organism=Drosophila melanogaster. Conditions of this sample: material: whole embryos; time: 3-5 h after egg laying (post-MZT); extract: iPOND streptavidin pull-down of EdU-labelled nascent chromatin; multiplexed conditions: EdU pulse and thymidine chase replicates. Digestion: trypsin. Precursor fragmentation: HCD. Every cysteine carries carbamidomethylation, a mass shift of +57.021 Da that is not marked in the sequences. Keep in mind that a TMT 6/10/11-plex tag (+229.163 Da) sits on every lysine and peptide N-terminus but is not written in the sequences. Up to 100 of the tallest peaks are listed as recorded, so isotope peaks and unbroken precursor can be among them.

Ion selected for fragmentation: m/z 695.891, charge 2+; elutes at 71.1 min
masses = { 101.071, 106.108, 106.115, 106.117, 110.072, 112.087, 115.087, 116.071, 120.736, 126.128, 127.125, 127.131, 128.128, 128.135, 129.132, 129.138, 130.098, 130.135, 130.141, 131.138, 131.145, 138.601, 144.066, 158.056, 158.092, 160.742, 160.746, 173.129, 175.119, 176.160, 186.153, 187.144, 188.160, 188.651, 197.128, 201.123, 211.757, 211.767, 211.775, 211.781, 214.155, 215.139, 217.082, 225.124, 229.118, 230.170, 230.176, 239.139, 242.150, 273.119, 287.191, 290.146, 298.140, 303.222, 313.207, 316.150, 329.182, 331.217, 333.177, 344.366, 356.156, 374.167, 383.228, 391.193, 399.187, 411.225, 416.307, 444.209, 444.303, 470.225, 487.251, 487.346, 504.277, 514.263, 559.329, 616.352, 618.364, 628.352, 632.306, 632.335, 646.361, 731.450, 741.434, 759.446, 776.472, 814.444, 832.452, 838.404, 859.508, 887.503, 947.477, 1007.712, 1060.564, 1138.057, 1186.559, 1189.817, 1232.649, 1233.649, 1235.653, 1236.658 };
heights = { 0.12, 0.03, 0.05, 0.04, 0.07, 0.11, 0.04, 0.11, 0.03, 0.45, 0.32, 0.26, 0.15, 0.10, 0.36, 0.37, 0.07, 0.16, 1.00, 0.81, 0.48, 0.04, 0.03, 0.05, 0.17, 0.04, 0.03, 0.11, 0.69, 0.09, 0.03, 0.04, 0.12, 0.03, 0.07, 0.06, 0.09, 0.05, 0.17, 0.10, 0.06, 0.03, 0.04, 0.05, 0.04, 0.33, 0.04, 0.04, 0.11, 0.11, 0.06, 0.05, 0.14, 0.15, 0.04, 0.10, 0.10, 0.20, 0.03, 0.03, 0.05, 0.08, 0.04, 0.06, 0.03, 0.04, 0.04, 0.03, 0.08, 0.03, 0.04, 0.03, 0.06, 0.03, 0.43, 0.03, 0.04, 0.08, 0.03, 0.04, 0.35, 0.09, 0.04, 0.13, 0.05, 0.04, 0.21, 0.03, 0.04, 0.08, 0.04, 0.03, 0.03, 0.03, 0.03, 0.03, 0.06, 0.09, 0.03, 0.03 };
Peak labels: 175.119 y1+, 290.146 y2+, 391.193 y3+, 504.277 y4+, 632.335 y5+, 832.452 y7+, 947.477 y8+, 1060.564 y9+, 331.217 b1+, 444.303 b2+, 559.329 b3+, 646.361 b4+, 759.446 b5+, 887.503 b6+, 158.092 y1-NH3+, 273.119 y2-NH3+, 374.167 y3-NH3+, 487.251 y4-NH3+, 814.444 y7-H2O+, 628.352 b4-H2O+, 741.434 b5-H2O+, 303.222 a1+, 416.307 a2+, 618.364 a4+, 731.450 a5+, 859.508 a6+, 173.129 int(SL-CO), 187.144 int(LT-CO), 197.128 int(LT-H2O), 201.123 int(SL), 214.155 int(LQ-CO), 215.139 int(LT), 217.082 int(TD), 229.118 int(ID), 242.150 int(LQ), 298.140 int(IDS-H2O), 316.150 int(IDS), 329.182 int(SLQ), 444.209 int(DSLQ), 101.071 imm(Q), 112.087 imm(R-NH3), 230.170 whole tag, 126.128 tag reporter, 127.125 tag reporter, 127.131 tag reporter, 128.128 tag reporter, 128.135 tag reporter, 129.132 tag reporter, 129.138 tag reporter, 130.135 tag reporter, 130.141 tag reporter, 131.138 tag reporter, 131.145 tag reporter
Interpretation: TIDSLQLTDR, almost certain, 99%
PTMs: only the fixed ones
Chemical formula: C56[13C]4H104N15[15N]O21
Calculated mass: 1389.7666 Da
Bond coverage: 9 of 9
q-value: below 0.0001
Observed mass: 1389.767 Da
Residues whose order the peaks leave open: none